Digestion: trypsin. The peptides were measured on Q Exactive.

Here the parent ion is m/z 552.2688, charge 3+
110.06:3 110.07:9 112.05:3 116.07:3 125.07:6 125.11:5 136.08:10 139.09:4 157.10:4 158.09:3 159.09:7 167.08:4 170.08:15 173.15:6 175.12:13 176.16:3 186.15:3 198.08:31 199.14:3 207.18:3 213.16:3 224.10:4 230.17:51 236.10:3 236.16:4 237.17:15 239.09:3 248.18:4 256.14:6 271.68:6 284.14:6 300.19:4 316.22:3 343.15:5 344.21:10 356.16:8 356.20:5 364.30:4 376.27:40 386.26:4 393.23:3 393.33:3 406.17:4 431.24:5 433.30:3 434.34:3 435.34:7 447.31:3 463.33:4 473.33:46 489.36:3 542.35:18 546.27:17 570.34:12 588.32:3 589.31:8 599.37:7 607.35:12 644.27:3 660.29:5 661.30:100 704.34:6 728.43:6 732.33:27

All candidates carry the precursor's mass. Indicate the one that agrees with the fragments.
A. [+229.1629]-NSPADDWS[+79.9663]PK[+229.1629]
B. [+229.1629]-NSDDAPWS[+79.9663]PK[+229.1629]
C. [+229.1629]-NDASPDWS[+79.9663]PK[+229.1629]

Answer B: [+229.1629]-NSDDAPWS[+79.9663]PK[+229.1629].

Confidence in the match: 99%
Peak labels: 376.27 = y(1), 473.33 = y(2), 237.17 = y(2)++, 344.21 = b(1), 431.24 = b(2), 546.27 = b(3), 661.30 = b(4), 732.33 = b(5), 542.35 = y(3)-H3PO4, 271.68 = y(3)-H3PO4++, 728.43 = y(4)-H3PO4, 644.27 = b(4)-NH3, 316.22 = a(1), 704.34 = a(5), 256.14 = internal PW-CO, 284.14 = internal PW, 159.09 = imm(W), 230.17 = cleaved tag